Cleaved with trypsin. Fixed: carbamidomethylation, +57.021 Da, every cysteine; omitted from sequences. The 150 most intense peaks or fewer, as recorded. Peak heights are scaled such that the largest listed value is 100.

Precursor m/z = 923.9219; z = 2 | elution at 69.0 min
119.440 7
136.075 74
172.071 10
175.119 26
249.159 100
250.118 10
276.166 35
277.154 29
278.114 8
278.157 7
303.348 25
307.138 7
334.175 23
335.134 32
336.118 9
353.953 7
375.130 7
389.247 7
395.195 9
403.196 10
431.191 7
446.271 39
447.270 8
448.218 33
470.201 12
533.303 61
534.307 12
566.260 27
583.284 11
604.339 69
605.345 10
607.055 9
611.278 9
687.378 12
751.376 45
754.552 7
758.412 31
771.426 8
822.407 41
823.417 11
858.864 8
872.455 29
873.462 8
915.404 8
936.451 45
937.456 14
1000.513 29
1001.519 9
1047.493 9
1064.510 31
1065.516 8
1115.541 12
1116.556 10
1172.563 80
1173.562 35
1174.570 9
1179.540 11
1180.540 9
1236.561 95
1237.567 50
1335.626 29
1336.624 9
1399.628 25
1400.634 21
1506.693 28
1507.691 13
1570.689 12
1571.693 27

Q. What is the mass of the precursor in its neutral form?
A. Multiplying (m/z − 1.00728) by 2 gives a neutral mass of 1845.829 Da.

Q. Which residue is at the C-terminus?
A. The residue is arginine (R).

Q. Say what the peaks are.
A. 136.075 is imm(Y), 172.071 is int(GN), 175.119 is y1, 249.159 is a2, 250.118 is int(NY-CO), 276.166 is y2, 277.154 is b2, 278.114 is int(NY), 278.157 is b2 M+1, 334.175 is b3, 335.134 is int(YGN), 336.118 is int(YGD), 389.247 is y3, 403.196 is y8-NH3 2+, 431.191 is b4-NH3, 446.271 is y4, 447.270 is y4 M+1, 448.218 is b4, 533.303 is y5, 534.307 is y5 M+1, 583.284 is a5, 604.339 is y6, 605.345 is y6 M+1, 611.278 is b5, 687.378 is y7-CH4SO, 751.376 is y7, 758.412 is y8-CH4SO, 822.407 is y8, 823.417 is y8 M+1, 858.864 is y16-NH3 2+, 872.455 is y9-CH4SO, 873.462 is y9-CH4SO M+1, 915.404 is parent-NH3 2+, 936.451 is y9, 937.456 is y9 M+1, 1000.513 is y10-CH4SO, 1001.519 is y10-CH4SO M+1, 1047.493 is y10-NH3, 1064.510 is y10, 1065.516 is y10 M+1, 1115.541 is y11-CH4SO, 1172.563 is y12-CH4SO, 1173.562 is y12-CH4SO M+1, 1174.570 is y12-CH4SO M+2, 1179.540 is y11, 1180.540 is y11 M+1, 1236.561 is y12, 1237.567 is y12 M+1, 1335.626 is y13-CH4SO, 1336.624 is y13-CH4SO M+1, 1399.628 is y13, 1400.634 is y13 M+1, 1506.693 is y15-CH4SO, 1507.691 is y15-CH4SO M+1, 1570.689 is y15

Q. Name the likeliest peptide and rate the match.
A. {"IYGNYGDQNAM[+15.9949]ASGITR": "85%", "IYGNYGDQNAM[+15.9949]ASGLTR": "10%"}
Mass alone cannot separate the I and L versions.

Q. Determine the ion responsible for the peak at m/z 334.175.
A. m/z 334.175 is due to b3, that is, the first 3 residues (IYG), charge 1+.

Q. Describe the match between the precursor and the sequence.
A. The calculated m/z equals 923.9231; accordingly, the error equals -1.3 ppm.

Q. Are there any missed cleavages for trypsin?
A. Missed cleavages: none.

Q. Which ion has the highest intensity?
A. It is a2 at m/z 249.159: the first 2 residues (IY), charge 1+, minus CO.